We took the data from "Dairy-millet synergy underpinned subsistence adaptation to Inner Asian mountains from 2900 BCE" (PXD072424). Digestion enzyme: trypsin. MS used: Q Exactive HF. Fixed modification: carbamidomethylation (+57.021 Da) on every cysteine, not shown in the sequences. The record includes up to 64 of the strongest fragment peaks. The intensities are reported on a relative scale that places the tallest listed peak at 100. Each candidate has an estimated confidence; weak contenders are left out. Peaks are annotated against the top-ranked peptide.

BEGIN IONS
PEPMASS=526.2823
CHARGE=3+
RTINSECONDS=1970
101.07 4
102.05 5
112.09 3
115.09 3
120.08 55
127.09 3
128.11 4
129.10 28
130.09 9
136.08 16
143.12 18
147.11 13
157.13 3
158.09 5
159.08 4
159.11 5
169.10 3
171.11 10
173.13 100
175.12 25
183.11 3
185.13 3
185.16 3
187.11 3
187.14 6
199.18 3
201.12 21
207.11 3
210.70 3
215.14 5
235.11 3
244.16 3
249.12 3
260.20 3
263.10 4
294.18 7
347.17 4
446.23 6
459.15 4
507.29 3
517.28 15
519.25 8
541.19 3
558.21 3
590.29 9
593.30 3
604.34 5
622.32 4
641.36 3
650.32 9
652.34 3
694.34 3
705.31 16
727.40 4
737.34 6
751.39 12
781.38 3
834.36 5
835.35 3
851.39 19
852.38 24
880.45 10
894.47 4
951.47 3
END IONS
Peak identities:
- 175.12: y1+ +R
- 347.17: y3+ +GD
- 446.23: y4+ +V
- 593.30: y5+ +F
- 650.32: y6+ +G
- 215.14: b2+ +TI
- 727.40: b7+
- 158.09: y1-NH3+
- 187.14: a2+
- 112.09: immonium R-NH3
- 120.08: immonium F
Rank 1: TIKDTPAVTGFVGDR (confidence 99%)
Mods: none
Calculated monoisotopic mass: 1575.8257 Da
Error: -0.4 ppm
Matched intensity: 21%
Bonds covered: 7 of 14